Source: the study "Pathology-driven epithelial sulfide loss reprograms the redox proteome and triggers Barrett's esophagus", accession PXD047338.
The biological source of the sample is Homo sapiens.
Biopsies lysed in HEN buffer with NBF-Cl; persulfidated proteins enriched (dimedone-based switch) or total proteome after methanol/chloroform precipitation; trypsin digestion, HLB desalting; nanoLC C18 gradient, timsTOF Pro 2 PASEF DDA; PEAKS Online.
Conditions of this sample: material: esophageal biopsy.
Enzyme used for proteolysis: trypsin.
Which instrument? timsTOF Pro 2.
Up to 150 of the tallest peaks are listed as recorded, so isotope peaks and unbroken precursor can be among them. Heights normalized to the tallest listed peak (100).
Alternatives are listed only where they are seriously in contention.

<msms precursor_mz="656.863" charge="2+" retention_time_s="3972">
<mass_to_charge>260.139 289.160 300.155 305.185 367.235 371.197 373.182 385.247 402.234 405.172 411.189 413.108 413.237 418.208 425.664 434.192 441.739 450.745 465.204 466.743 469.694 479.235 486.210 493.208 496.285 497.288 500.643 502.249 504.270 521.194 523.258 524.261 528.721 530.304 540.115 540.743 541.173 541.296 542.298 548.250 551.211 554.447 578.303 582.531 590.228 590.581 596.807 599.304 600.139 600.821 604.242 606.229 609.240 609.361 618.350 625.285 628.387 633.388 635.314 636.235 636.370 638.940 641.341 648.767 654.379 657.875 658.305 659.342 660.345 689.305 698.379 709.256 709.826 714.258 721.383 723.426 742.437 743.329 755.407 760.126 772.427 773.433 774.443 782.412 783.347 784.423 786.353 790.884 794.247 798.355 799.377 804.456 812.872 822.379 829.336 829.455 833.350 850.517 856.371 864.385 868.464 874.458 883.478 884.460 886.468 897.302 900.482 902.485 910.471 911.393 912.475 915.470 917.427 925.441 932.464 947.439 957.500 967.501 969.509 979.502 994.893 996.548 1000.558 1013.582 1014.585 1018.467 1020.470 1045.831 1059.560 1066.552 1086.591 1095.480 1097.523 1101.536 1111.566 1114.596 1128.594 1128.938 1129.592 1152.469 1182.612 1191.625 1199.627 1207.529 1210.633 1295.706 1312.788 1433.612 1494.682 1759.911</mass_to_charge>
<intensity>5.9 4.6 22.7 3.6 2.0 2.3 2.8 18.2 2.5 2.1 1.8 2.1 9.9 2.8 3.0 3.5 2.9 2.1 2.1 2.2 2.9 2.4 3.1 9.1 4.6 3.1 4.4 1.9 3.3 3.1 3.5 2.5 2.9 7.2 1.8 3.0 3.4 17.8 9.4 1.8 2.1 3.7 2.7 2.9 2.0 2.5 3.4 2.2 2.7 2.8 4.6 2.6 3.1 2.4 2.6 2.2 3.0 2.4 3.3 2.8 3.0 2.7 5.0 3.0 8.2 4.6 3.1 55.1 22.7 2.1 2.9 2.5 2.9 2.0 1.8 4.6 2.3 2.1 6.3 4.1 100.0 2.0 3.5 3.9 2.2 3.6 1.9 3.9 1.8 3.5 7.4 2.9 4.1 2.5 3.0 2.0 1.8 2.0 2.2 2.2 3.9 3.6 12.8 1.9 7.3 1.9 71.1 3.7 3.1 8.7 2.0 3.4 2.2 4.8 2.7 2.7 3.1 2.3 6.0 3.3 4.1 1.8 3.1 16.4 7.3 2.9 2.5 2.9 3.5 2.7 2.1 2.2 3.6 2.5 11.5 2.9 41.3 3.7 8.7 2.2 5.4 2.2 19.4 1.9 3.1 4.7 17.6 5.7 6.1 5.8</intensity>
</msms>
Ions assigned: 289.160 = y2, 300.155 = b3, 413.237 = b4, 441.739 = y7-H2O²⁺, 450.745 = y7²⁺, 530.304 = y4, 541.296 = b5, 542.298 = b5 13C, 636.370 = b6-H2O, 641.341 = y5-H2O, 654.379 = b6, 659.342 = y5, 660.345 = y5 13C, 755.407 = y6-NH3, 772.427 = y6, 773.433 = y6 13C, 900.482 = y7, 996.548 = y8-NH3, 1111.566 = y9-NH3, 1128.594 = y9, 1129.592 = y9 13C, 1182.612 = y10-NH3, 1199.627 = y10
What it could be:
#1 LADIQIEQLNR (prob. 0.99)
Modified residues: none | Calculated mass: 1311.7147 Da | Intensity explained: 49% | Backbone bonds with an ion: 8 of 10 | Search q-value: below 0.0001 | Organism: Homo sapiens | Observed mass: 1311.711 Da | Residues the ladder does not order: Q8-L9, N10-R11